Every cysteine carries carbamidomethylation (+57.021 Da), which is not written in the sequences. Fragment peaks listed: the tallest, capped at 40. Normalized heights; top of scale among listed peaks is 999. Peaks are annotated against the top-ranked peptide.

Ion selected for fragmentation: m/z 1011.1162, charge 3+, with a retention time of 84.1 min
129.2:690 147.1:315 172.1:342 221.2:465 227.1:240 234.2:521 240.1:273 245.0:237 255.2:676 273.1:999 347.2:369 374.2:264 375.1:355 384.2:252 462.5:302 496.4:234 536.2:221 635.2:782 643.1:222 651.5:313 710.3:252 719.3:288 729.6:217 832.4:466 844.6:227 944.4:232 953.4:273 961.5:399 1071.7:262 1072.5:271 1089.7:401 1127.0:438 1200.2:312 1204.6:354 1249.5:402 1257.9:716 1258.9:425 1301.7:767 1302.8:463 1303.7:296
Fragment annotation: y1 = 147.1, y2 = 234.2, y3 = 347.2, y6 = 719.3, y7 = 832.4, y9 = 1089.7, y10 = 1204.6, y11 = 1301.7, y11²⁺ = 651.5, y14²⁺ = 844.6, y16²⁺ = 944.4, y21²⁺ = 1249.5, b2 = 172.1, b3 = 273.1, y1-H2O = 129.2, y9-NH3 = 1072.5, y21-H3PO4²⁺ = 1200.2, y22-H3PO4²⁺ = 1257.9, b3-H2O = 255.2, a3 = 245.0, y11 13C = 1302.8
Best hit: GNTFDEES[Phospho]GQAQKEEPDEKIEQDISK
Est. probability: 98%
Alternatives: n/a
Calculated mass: 3030.2979 Da | Precursor mass error: +9.5 ppm | Cleavages seen: 13 of 25 | Protein match: Uncharacterized membrane protein YDR090C (YDR090C, Q03193) | Species: Saccharomyces cerevisiae | Precursor neutral mass: 3030.327 Da

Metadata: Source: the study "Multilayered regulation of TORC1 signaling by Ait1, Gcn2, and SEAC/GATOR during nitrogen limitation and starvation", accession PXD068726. Species: Saccharomyces cerevisiae. Protease used: trypsin. The peptides were measured on Orbitrap Fusion Lumos. MS2 resolution: low (0.5 m/z tolerance).